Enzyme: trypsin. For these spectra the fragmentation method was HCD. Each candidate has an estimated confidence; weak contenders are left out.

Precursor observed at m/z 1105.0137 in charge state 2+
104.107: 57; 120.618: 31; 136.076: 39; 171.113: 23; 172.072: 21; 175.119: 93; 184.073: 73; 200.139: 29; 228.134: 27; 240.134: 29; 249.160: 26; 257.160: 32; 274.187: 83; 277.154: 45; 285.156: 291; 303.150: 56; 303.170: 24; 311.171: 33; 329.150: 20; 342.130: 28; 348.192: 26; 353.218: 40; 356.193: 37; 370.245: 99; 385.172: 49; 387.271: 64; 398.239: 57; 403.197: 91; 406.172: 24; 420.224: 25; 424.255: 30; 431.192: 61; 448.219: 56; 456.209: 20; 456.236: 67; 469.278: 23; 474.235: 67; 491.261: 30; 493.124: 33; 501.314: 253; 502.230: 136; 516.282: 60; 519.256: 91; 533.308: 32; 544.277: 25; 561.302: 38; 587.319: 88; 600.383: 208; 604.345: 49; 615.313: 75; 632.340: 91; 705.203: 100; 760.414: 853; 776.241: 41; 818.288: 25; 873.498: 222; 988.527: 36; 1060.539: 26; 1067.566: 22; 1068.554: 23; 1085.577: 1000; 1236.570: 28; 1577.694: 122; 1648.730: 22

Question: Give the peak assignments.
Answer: 175.119 [y1]; 274.187 [y2]; 387.271 [y3]; 501.314 [y4]; 600.383 [y5]; 760.414 [y6]; 873.498 [y7]; 988.527 [y8]; 1085.577 [y9]; 1236.570 [y10]; 1577.694 [y13]; 1648.730 [y14]; 171.113 [b2]; 285.156 [b3]; 398.239 [b4]; 561.302 [b5]; 632.340 [b6]; 370.245 [y3-NH3]; 1067.566 [y9-H2O]; 1068.554 [y9-NH3]; 544.277 [b5-NH3]; 615.313 [b6-NH3]; 257.160 [a3]; 533.308 [a5]; 604.345 [a6]; 172.072 [internal GN]; 200.139 [internal NI-CO]; 228.134 [internal NI]; 249.160 [internal IY-CO]; 277.154 [internal IY]; 342.130 [internal PED]; 348.192 [internal IYA]; 448.219 [internal GNIY]; 493.124 [internal PEDC[Trioxidation]]; 705.203 [internal PEDC[Trioxidation]PD]; 136.076 [Y immonium]

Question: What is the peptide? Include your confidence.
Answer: IGNIYAPEDC[Trioxidation]PDLC[Carbamidomethyl]VNIVR
Match probability: 90%